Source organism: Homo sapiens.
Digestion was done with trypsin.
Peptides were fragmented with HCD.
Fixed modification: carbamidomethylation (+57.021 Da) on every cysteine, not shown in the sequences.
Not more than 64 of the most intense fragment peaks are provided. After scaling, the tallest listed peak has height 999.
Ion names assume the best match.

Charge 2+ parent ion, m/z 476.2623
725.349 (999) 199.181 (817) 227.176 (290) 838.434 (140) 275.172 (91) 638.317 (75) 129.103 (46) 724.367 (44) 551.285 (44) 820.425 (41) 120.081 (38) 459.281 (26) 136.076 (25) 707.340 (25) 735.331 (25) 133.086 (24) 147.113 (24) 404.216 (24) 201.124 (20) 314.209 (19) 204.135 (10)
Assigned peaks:
| m/z | ion |
|---|---|
| 147.113 | y1 |
| 275.172 | y3 |
| 404.216 | y4 |
| 551.285 | y5 |
| 638.317 | y6 |
| 725.349 | y7 |
| 838.434 | y8 |
| 227.176 | b2 |
| 314.209 | b3 |
| 129.103 | y1-H2O |
| 201.124 | y2-NH3 |
| 707.340 | y7-H2O |
| 820.425 | y8-H2O |
| 199.181 | a2 |
| 120.081 | immonium F |
Top candidate: ILSSFQ[+0.9840]GAK, probability 0.99
Elemental formula: C43H70N10O14; Calculated mass: 950.5073 Da; Precursor mass error: +2.9 ppm; Backbone bonds with an ion: 7 of 8; Taxon: Homo sapiens; Order not fixed by the main ion series: G7-A8